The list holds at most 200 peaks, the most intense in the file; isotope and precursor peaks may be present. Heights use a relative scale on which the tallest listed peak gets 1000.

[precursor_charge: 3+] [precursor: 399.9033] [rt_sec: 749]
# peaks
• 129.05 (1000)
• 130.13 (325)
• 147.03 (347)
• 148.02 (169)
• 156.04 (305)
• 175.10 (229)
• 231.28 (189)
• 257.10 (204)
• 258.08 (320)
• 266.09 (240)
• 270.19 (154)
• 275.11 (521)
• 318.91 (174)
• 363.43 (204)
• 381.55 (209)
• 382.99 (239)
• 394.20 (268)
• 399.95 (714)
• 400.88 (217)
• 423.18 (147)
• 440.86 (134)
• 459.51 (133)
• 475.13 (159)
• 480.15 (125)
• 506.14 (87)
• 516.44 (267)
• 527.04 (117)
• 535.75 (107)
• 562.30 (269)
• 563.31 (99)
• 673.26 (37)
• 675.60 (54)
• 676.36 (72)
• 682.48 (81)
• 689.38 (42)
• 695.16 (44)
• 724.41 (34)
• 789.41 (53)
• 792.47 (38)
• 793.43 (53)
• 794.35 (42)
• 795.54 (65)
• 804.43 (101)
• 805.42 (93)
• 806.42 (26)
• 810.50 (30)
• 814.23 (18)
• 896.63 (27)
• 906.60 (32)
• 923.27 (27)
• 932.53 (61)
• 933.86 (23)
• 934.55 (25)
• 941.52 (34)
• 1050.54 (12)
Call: KHKELSSLQK, 99%
PTMs: none | Molecular formula: C52H92N16O16 | Share of listed intensity explained: 46% | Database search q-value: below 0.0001 | Protein: Centrosomal protein of 44 kDa (CEP44, Q9C0F1) | Order not fixed by the main ion series: E4-L5
Annotated peaks: 147.03 is y1 +K, 275.11 is y2 +Q, 475.13 is y4 +SL, 562.30 is y5 +S, 804.43 is y7 +EL, 932.53 is y8 +K, 535.75 is y9++ +H, 266.09 is b2 +KH, 394.20 is b3 +K, 318.91 is b5++ +EL, 810.50 is b7 +SS, 129.05 is y1-H2O, 257.10 is y2-H2O, 258.08 is y2-NH3, 506.14 is b4-NH3, 792.47 is b7-H2O, 793.43 is b7-NH3, 563.31 is y5 M+1

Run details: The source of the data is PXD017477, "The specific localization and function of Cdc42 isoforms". The sample was obtained from Homo sapiens. The sample: strain: HEK; material: cell lysate; extract: GFP-Trap immunoprecipitation, on-bead trypsin/LysC digest; time: 2 days after transfection. The peptides result from digestion with trypsin. Spectra were recorded on Orbitrap Fusion using HCD fragmentation. Fragment masses are of low resolution, good to about 0.5 m/z.